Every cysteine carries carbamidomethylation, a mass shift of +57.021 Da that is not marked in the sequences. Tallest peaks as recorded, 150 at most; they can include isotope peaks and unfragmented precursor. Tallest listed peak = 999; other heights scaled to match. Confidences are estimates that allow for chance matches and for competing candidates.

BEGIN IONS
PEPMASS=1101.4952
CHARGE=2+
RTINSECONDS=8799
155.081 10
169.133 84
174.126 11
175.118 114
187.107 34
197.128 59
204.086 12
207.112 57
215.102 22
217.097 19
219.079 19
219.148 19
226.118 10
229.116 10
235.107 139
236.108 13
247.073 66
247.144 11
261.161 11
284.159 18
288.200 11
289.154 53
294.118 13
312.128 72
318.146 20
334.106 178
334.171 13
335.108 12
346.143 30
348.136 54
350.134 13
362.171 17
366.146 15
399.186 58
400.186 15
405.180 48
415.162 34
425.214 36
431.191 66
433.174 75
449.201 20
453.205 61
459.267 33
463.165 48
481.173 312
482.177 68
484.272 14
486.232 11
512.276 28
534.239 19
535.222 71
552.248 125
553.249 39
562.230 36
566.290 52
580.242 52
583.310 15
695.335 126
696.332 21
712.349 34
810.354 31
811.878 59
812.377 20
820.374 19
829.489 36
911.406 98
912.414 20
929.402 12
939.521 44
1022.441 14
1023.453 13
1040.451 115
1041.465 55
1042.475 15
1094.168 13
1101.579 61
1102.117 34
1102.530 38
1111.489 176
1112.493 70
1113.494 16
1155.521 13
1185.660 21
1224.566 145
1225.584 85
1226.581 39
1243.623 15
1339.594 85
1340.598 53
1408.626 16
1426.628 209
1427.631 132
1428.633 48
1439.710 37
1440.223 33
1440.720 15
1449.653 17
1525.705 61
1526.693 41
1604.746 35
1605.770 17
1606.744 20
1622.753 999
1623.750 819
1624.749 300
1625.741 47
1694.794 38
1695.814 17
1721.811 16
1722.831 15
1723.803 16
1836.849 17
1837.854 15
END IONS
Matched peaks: 1622.753 is y14, 1623.750 is y14 isotope, 481.173 is b4, 1624.749 is y14 2nd isotope, 1426.628 is y12, 334.106 is int SMD, 1111.489 is y9, 1224.566 is y10, 235.107 is b2, 1427.631 is y12 isotope, 695.335 is y5, 552.248 is a5, 1040.451 is y8, 175.118 is y1, 911.406 is y7, 1339.594 is y11, 169.133 is int VP-28, 433.174 is int SMDV, 1112.493 is y9 isotope, 482.177 is b4 isotope, 247.073 is int MD, 1525.705 is y13, 453.205 is y3, 197.128 is int VP, 811.878 is y14(2+), 399.186 is int PVSD, 207.112 is a2, 348.136 is b3-18, 1340.598 is y11 isotope, 580.242 is b5, 566.290 is y4, 463.165 is b4-18, 1428.633 is y12 2nd isotope, 1625.741 is y14 3rd isotope, 553.249 is a5 isotope, 562.230 is b5-18, 1604.746 is y14-18, 187.107 is int VS, 810.354 is y6, 346.143 is int MDV, 215.102 is int DV, 696.332 is y5 isotope, 812.377 is y14(2+) isotope, 912.414 is y7 isotope, 219.079 is int SM, 217.097 is b2-18, 284.159 is int PVS, 1836.849 is y16, 1721.811 is y15, 1408.626 is y12-18, 1113.494 is y9 2nd isotope, 366.146 is b3, 1837.854 is y16 isotope, 400.186 is int PVSD isotope, 583.310 is int PVSDLA, 1022.441 is y8-18, 236.108 is b2 isotope, 1023.453 is y8-18 isotope, 335.108 is int SMD isotope, 229.116 is int DL
Plausible peptides:
#1 FSMDVPVSDLAETDEIYDR (confidence 99%)
Modified residues: none
Elemental formula: C95H144N22O36S
Theoretical neutral mass: 2200.9834 Da
Error: -3.4 ppm
Bonds covered: 16 of 18
Residues whose order the peaks leave open: F1-S2, Y17-D18

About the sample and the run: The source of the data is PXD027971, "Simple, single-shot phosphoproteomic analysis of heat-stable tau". Species in the dataset: Macaca mulatta and Rattus norvegicus. The sample: material: dorsolateral prefrontal cortex; time: 19.5 years of age; age group: aged, low tau phosphorylation; extract: heat-stable fraction, total lysate (unenriched). Digestion was done with trypsin. Recorded on Q Exactive.